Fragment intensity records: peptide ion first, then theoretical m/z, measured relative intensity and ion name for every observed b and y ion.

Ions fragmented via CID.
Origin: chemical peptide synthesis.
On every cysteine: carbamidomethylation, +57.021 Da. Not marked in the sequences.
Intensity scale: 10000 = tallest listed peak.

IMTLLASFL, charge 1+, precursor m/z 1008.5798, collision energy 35
[
(895.496 1100) y8
(877.485 10000) b8
(764.455 2700) y7
(730.417 700) b7
(663.408 500) y6
(643.385 900) b6
(572.348 400) b5
(550.324 500) y5
(459.264 200) b4
(437.239 100) y4
(366.202 100) y3
]

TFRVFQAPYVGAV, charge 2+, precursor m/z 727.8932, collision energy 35
[
(1266.663 200) b11
(1209.641 1801) b10
(1110.573 1100) b9
(1050.562 200) y10
(951.493 300) y9
(947.510 100) b8
(850.457 4500) b7
(804.425 400) y8
(779.420 2100) b6
(677.369 600) y12(2+)
(676.366 1700) y7
(669.354 10000) b12(2+)
(651.361 700) b5
(633.835 2900) b11(2+)
(605.329 6899) y6
(603.835 100) y11(2+)
(555.790 600) b9(2+)
(504.293 300) b4
(405.224 300) b3
(345.213 300) y4
(246.145 200) y3
]

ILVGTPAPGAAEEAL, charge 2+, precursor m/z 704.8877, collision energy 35
[
(1277.674 300) b14
(1206.636 900) b13
(1083.532 4299) y12
(1077.594 500) b12
(1026.510 400) y11
(948.551 800) b11
(925.463 3601) y10
(877.514 1200) b10
(828.410 200) y9
(757.373 10000) y8
(660.320 200) y7
(652.403 5698) b7
(581.366 200) b6
(532.261 800) y5
(484.313 1801) b5
(461.224 400) y4
(383.265 200) b4
(332.182 200) y3
(326.244 1600) b3
(227.175 600) b2
]

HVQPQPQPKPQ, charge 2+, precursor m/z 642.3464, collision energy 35
[
(1146.627 500) y10
(1047.558 1500) y9
(1040.564 5801) b9
(919.500 10000) y8
(815.416 4099) b7
(694.388 2700) y6
(597.336 300) y5
(590.305 2800) b5
(573.817 500) y10(2+)
(569.312 800) b10(2+)
(524.283 300) y9(2+)
(469.277 2800) y4
(460.253 1000) y8(2+)
(456.738 100) b8(2+)
(372.224 200) y3
(365.193 1801) b3
(347.698 1300) y6(2+)
(244.129 4500) y2
(237.135 3101) b2
]

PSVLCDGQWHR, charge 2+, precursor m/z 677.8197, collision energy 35
[
(1257.579 330) y10
(1180.520 3186) b10
(1170.547 989) y9
(1071.479 5713) y8
(1043.462 1099) b9
(958.395 10000) y7
(857.382 1428) b8
(798.364 4504) y6
(729.324 330) b7
(683.337 3516) y5
(672.302 1428) b6
(629.293 3516) y10(2+)
(626.316 1538) y4
(590.764 110) b10(2+)
(585.777 5054) y9(2+)
(557.275 989) b5
(536.243 2637) y8(2+)
(498.257 2747) y3
(479.701 1868) y7(2+)
(399.686 330) y6(2+)
(397.245 1978) b4
(342.172 330) y5(2+)
(312.178 1648) y2
(284.160 2087) b3
]

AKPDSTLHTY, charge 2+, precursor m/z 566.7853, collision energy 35
[
(933.431 10000) y8
(850.442 700) b8
(836.378 100) y7
(721.352 500) y6
(713.383 200) b7
(634.320 100) y5
(533.272 100) y4
(531.267 400) y9(2+)
(476.248 1700) b9(2+)
(467.219 2600) y8(2+)
(425.725 200) b8(2+)
(420.188 400) y3
(412.219 300) b4
(283.129 500) y2
(200.139 1899) b2
(182.081 200) y1
]

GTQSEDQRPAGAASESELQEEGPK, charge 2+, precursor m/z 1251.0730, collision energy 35
[
(1942.874 506) b19
(1883.909 127) y18
(1814.815 633) b18
(1755.851 253) y17
(1701.731 1140) b17
(1599.750 2025) y16
(1572.688 253) b16
(1502.697 253) y15
(1485.656 1646) b15
(1431.660 506) y14
(1374.638 253) y13
(1356.614 380) b14
(1303.601 633) y12
(1269.582 506) b13
(1232.564 1140) y11
(1198.545 759) b12
(1178.020 127) b23(2+)
(1172.038 127) y22(2+)
(1145.532 380) y10
(1127.508 380) b11
(1108.009 506) y21(2+)
(1070.486 506) b10
(1064.493 253) y20(2+)
(1016.490 1898) y9
(999.449 506) b9
(942.458 10000) y18(2+)
(929.457 380) y8
(902.396 1393) b8
(878.429 253) y17(2+)
(851.369 253) b17(2+)
(800.415 1646) y7
(687.823 253) y13(2+)
(687.331 380) y6
(559.272 506) y5
(430.230 759) y4
]